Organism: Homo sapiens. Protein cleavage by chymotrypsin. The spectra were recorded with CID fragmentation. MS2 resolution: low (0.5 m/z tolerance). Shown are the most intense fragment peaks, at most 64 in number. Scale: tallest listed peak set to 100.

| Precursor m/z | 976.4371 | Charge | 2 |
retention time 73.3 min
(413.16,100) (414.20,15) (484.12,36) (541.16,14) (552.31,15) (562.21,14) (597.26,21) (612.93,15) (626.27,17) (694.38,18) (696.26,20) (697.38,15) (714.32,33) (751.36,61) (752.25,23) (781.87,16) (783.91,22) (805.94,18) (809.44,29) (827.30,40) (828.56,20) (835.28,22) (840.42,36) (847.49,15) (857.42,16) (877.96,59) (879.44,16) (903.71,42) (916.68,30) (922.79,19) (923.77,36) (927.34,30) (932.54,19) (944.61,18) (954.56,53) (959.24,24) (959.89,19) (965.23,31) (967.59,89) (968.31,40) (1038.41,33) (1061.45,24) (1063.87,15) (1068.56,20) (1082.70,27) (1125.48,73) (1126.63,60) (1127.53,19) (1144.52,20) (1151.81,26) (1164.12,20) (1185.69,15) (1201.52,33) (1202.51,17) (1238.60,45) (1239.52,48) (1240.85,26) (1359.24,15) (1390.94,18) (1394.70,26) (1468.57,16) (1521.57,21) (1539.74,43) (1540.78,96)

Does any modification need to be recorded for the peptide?
Yes. The peptide carries the following: carbamidomethylation on C6 and carbamidomethylation on C19.

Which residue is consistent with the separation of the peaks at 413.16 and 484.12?
Measured gap 70.96 versus residue mass 71.04: a match to alanine (A).

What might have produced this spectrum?
GGPDAC(+57.02)GVISATDGPLAPC(+57.02)H, secure, 99%

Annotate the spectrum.
y3 at 413.16, y3 isotope at 414.20, y4 at 484.12, y5 or b7-H2O at 597.26, y6 at 694.38, b8-H2O at 696.26, b8 at 714.32, y7 at 751.36, y7 isotope at 752.25, b9-H2O at 809.44, b9 at 827.30, precursor-H2O 2+ at 967.59, y10 at 1038.41, b12-H2O at 1068.56, y11 at 1125.48, y11 isotope at 1126.63, b13 at 1201.52, b13 isotope at 1202.51, y12 at 1238.60, y14 at 1394.70, b16 at 1468.57, b17 at 1539.74